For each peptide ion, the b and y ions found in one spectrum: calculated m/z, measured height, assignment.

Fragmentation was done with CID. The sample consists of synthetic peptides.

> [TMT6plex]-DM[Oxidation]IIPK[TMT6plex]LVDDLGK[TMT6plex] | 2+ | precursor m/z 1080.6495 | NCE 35
[
345.20   11 [b1]
376.28   8 [y1]
433.30   7 [y2]
492.23   6 [b2]
546.38   46 [y3]
605.32   13 [b3]
643.40   2 [b7++]
661.41   41 [y4]
673.43   1 [y8++]
692.94   2 [b8++]
718.40   36 [b4]
721.95   32 [y9++]
750.45   10 [b9++]
776.44   21 [y5]
778.49   9 [y10++]
807.96   12 [b10++]
815.45   4 [b5]
835.04   3 [y11++]
864.50   7 [b11++]
875.50   12 [y6]
893.02   7 [b12++]
908.55   56 [y12++]
988.59   10 [y7]
1172.71   3 [b6]
1285.80   5 [b7]
1345.85   3 [y8]
1384.86   5 [b8]
1442.90   100 [y9]
1499.89   26 [b9]
1555.98   14 [y10]
1614.92   27 [b10]
1669.07   3 [y11]
1728.00   3 [b11]
1785.02   3 [b12]
1816.10   7 [y12]
]

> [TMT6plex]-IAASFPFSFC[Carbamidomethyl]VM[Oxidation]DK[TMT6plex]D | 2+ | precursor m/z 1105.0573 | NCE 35
[
343.25   25 [b1]
414.29   38 [b2]
485.33   38 [b3]
491.30   62 [y2]
572.36   62 [b4]
606.33   12 [y3]
719.43   100 [b5]
753.37   12 [y4]
963.55   25 [b7]
1012.46   25 [y6]
1038.54   75 [b14++]
1050.58   25 [b8]
1246.56   12 [y8]
1490.69   100 [y10]
1637.75   12 [y11]
1718.81   25 [b13]
1724.79   12 [y12]
]

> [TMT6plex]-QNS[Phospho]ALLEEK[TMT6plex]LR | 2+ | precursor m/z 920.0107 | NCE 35
[
288.20   2 [y2]
358.23   19 [b1]
452.28   2 [y5++]
472.27   42 [b2]
600.88   7 [y8++]
639.27   3 [b3]
645.46   63 [y3]
684.38   14 [y9++]
710.31   7 [b4]
741.40   12 [y10++]
774.50   68 [y4]
776.41   18 [b9++]
823.39   46 [b5]
832.95   32 [b10++]
903.55   77 [y5]
936.48   14 [b6]
1016.63   44 [y6]
1065.52   31 [b7]
1129.71   35 [y7]
1194.56   22 [b8]
1200.75   100 [y8]
1367.75   15 [y9]
1481.79   15 [y10]
1551.82   7 [b9]
1664.90   21 [b10]
]

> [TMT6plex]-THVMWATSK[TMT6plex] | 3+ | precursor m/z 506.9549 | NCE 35
[
282.68   1 [y3++]
284.18   10 [b3++]
318.20   2 [y4++]
349.70   16 [b4++]
376.28   24 [y1]
411.24   12 [y5++]
442.74   47 [b5++]
463.31   31 [y2]
468.28   9 [b2]
476.76   6 [y6++]
478.25   100 [b6++]
528.78   14 [b7++]
564.36   56 [y3]
567.35   13 [b3]
572.29   10 [b8++]
635.39   23 [y4]
698.39   30 [b4]
821.47   9 [y5]
884.47   3 [b5]
955.50   2 [b6]
]

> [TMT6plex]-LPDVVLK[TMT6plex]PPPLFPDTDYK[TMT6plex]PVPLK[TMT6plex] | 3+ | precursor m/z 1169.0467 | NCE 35
[
343.25   4 [b1]
376.28   8 [y1]
440.31   1 [b2]
555.33   18 [b3]
570.40   4 [y6++]
586.41   38 [y3]
612.41   16 [b7++]
651.93   27 [y7++]
654.40   7 [b4]
660.94   2 [b8++]
709.46   3 [b9++]
753.47   9 [b5]
759.97   28 [y9++]
782.53   27 [y5]
814.53   7 [b11++]
866.55   37 [b6]
888.07   15 [b12++]
936.59   1 [b13++]
939.54   8 [y12++]
994.11   5 [b14++]
996.08   3 [y13++]
1044.63   21 [b15++]
1093.14   24 [y15++]
1102.14   6 [b16++]
1139.79   5 [y6]
1141.66   85 [y16++]
1183.67   1 [b17++]
1223.81   100 [b7]
1302.85   16 [y7]
1320.87   20 [b8]
1362.30   11 [b18++]
1376.83   7 [y18++]
1410.83   2 [b19++]
1417.88   2 [y8]
1426.37   8 [y19++]
1460.36   7 [b20++]
1475.90   19 [y20++]
1518.93   10 [y9]
1533.42   2 [y21++]
1565.43   6 [b22++]
1581.94   5 [y22++]
1628.06   2 [b11]
1731.01   12 [y11]
1775.12   3 [b12]
1878.08   2 [y12]
1987.20   5 [b14]
]

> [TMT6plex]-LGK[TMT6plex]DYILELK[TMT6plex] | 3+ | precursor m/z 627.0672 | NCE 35
[
343.25   3 [b1]
376.28   10 [y1]
379.27   2 [b3++]
400.28   4 [b2]
436.78   100 [b4++]
489.36   17 [y2]
504.32   2 [y6++]
518.32   20 [b5++]
561.83   9 [y7++]
574.86   26 [b6++]
618.40   8 [y3]
631.40   11 [b7++]
695.92   33 [b8++]
731.49   22 [y4]
740.46   1 [y8++]
752.46   10 [b9++]
768.97   14 [y9++]
844.57   5 [y5]
872.56   2 [b4]
1007.63   22 [y6]
1035.62   1 [b5]
1122.66   1 [y7]
]

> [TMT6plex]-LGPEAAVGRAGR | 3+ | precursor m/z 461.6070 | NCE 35
[
175.12   4 [y1]
230.14   8 [y4++]
232.14   2 [y2]
258.65   2 [y5++]
303.18   7 [y3]
308.19   5 [y6++]
343.25   11 [b1]
379.23   100 [y8++]
400.28   15 [b2]
492.27   7 [y10++]
497.33   1 [b3]
516.30   8 [y5]
520.78   33 [y11++]
540.82   8 [b9++]
576.34   2 [b10++]
604.85   21 [b11++]
615.37   30 [y6]
626.37   52 [b4]
686.41   2 [y7]
697.41   19 [b5]
757.44   1 [y8]
768.45   17 [b6]
867.51   1 [b7]
]

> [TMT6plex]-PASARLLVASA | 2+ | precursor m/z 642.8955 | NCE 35
[
248.12   5 [y3]
327.22   2 [b1]
347.19   3 [y4]
356.72   26 [b5++]
365.23   12 [y7++]
398.26   9 [b2]
400.75   3 [y8++]
413.26   11 [b6++]
444.27   3 [y9++]
460.28   9 [y5]
469.80   53 [b7++]
479.79   9 [y10++]
485.29   17 [b3]
519.34   82 [b8++]
554.86   100 [b9++]
556.33   29 [b4]
573.36   14 [y6]
598.37   91 [b10++]
712.43   21 [b5]
729.46   11 [y7]
800.50   17 [y8]
825.51   8 [b6]
887.53   32 [y9]
938.60   18 [b7]
958.57   23 [y10]
1037.67   23 [b8]
1108.70   24 [b9]
]

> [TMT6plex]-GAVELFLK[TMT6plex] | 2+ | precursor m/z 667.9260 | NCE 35
[
287.19   16 [b1]
358.23   51 [b2]
375.26   5 [y4++]
376.28   87 [y1]
457.30   51 [b3]
489.36   59 [y2]
524.83   1 [y7++]
586.34   100 [b4]
636.43   83 [y3]
699.42   61 [b5]
749.51   75 [y4]
846.49   81 [b6]
878.55   71 [y5]
959.58   65 [b7]
977.62   54 [y6]
1048.66   14 [y7]
]

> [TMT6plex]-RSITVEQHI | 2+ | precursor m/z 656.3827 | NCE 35
[
269.16   8 [y2]
344.22   2 [b4++]
386.27   2 [b1]
397.22   3 [y3]
458.28   7 [b6++]
522.31   23 [b7++]
526.26   4 [y4]
586.39   4 [b3]
590.84   100 [b8++]
625.33   9 [y5]
687.44   1 [b4]
726.38   2 [y6]
786.50   6 [b5]
839.46   1 [y7]
915.55   22 [b6]
926.49   2 [y8]
1043.60   26 [b7]
]